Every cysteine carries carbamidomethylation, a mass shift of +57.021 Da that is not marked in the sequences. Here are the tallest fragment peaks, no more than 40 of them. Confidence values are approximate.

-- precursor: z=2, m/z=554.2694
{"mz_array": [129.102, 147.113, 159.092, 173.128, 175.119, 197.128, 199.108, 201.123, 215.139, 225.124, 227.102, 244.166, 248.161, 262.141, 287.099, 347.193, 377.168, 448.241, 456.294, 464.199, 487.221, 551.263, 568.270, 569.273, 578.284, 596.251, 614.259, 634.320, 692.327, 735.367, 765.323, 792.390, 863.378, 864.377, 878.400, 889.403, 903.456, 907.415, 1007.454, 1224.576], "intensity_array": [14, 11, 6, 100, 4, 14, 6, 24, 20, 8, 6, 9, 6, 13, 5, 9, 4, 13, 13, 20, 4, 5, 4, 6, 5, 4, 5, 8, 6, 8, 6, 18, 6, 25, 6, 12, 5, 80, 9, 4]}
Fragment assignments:
129.102,y1-H2O
147.113,y1
159.092,W immonium
173.128,a2
201.123,b2
347.193,y3
448.241,y4
634.320,y5
735.367,y6
792.390,y7
889.403,y8-H2O
907.415,y8
Candidates:
1. TVDGTWTAEK [0.99]
Modifications: none; Elemental formula: C48H74N12O18; Calculated mass: 1106.5244 Da; Mass error: -0.1 ppm; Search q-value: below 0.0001; Protein: Methanethiol oxidase (g.33639, A0A1B6H0Q8); Order taken from the database: T1-V2, A8-E9

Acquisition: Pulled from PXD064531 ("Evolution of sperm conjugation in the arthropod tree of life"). Recorded for this sample: organism: Cuerna striata; material: spermatostyles (pooled from several males); extract: SDS-PAGE gel slice, in-gel tryptic digest; fraction: gel slice 3. Proteolytic enzyme: trypsin. Data acquired on Orbitrap Fusion Lumos.